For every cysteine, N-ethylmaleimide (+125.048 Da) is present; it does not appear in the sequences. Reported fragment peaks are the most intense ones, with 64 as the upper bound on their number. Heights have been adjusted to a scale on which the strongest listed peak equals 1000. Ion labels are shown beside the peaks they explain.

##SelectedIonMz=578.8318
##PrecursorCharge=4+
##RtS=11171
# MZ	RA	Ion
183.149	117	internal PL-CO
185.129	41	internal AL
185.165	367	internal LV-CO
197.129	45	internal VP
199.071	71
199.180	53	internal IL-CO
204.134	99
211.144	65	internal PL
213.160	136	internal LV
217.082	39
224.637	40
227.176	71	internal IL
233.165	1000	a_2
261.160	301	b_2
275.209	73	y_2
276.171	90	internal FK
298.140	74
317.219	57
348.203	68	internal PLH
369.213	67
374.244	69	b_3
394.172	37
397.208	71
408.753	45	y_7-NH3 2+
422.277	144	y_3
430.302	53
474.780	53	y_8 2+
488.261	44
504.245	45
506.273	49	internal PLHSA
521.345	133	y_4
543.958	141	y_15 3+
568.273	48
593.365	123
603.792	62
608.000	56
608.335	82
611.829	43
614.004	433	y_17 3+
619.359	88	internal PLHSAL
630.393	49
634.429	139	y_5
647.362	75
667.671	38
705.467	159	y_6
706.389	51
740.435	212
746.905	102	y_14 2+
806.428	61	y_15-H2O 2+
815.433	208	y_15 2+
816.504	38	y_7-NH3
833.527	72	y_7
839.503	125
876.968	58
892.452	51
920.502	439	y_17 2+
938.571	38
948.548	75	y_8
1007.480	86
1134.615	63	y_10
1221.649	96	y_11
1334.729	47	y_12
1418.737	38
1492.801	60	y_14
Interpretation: FILVPLHSALSGEDQALVFKK
Certainty: confident, 99%
Next best: n/a
PTMs: none | Formula: C109H174N26O29 | Calculated monoisotopic mass: 2311.2940 Da | Intensity explained: 73% | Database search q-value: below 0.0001 | From protein: Putative ATP-dependent RNA helicase DHX57 (Dmel\CG1582, Q9VZ55) | Taxon: Drosophila melanogaster
Looks chimeric with: ESVVFYLIGK, charge 2, m/z 577.83; its peaks: 204.134 y_2; 217.082 b_2; 317.219 y_3; 430.302 y_4; 593.365 y_5; 740.435 y_6; 839.503 y_7; 938.571 y_8

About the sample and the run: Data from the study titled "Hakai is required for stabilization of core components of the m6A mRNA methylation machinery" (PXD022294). The sample originates from Drosophila melanogaster. Sample details: strain: S2R+; material: cells; genotype: control knockdown (lacZ dsRNA). Digest: trypsin. The spectra come from Q Exactive Plus, and fragmentation was by HCD.